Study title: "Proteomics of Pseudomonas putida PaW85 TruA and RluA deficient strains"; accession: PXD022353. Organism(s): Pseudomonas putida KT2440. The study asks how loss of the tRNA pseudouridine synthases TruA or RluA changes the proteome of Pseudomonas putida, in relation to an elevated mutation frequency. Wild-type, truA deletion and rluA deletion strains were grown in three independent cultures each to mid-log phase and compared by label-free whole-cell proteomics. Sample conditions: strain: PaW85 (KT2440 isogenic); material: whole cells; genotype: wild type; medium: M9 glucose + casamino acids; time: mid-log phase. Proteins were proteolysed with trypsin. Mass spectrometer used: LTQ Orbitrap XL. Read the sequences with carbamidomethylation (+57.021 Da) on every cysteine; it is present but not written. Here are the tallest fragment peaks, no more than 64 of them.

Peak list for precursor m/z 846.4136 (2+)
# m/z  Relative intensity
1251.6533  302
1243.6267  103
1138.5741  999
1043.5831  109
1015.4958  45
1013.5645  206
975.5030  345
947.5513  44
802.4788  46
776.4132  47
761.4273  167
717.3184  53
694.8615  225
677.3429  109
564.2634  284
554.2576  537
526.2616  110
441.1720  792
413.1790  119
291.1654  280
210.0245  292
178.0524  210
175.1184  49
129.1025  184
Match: SSQ(deam)HIYAQVISADGSK
Probability correct: 95%
Alternative assignments: n/a
Elemental formula: C72H114N20O27
Intensity explained: 78%
Source protein: Large ribosomal subunit protein uL18 (rplR, Q88QL9)
Taxon: Pseudomonas putida
Neutral mass: 1690.813 Da
Interpreted peaks: y3 (291.1654), y6 (564.2634), y7 (677.3429), y8 (776.4132), y10 (975.5030), y11 (1138.5741), y12 (1251.6533), y13^2+ (694.8615), b4 (441.1720), b5 (554.2576), b6 (717.3184), y1-18 (129.1025), a4 (413.1790), a5 (526.2616)